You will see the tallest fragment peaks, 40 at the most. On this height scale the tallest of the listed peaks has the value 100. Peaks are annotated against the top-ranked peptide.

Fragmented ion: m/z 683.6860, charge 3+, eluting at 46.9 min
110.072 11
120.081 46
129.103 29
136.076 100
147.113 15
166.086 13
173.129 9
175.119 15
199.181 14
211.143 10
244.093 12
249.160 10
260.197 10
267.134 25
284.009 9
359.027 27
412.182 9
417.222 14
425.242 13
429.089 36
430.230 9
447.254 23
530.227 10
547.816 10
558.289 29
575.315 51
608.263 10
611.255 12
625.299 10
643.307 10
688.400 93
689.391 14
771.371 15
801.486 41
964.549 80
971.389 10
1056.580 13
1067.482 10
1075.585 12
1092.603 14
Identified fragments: 136.076 imm(Y), 688.400 y6, 964.549 y8, 575.315 y5, 801.486 y7, 129.103 y1-H2O, 558.289 y5-NH3, 447.254 y4, 147.113 y1, 771.371 b7, 1092.603 y9, 1075.585 y9-NH3, 244.093 internal QD, 530.227 b5, 643.307 b6, 625.299 b6-H2O, 1067.482 b10-NH3, 430.230 y4-NH3
Match: GTQDQIQNAQYLLQNSVK at M+1
Estimated confidence: 0.90
Molecular formula: C87H142N26O31
Calculated monoisotopic mass: 2047.0334 Da
Bonds covered: 10 of 17
Protein's organism: Homo sapiens
Neutral mass: 2048.036 Da (M+1 peak)
Residues whose order the peaks leave open: G1-Q5, N8-A9, N15-V17

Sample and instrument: Sample: Homo sapiens. Fragmentation: HCD.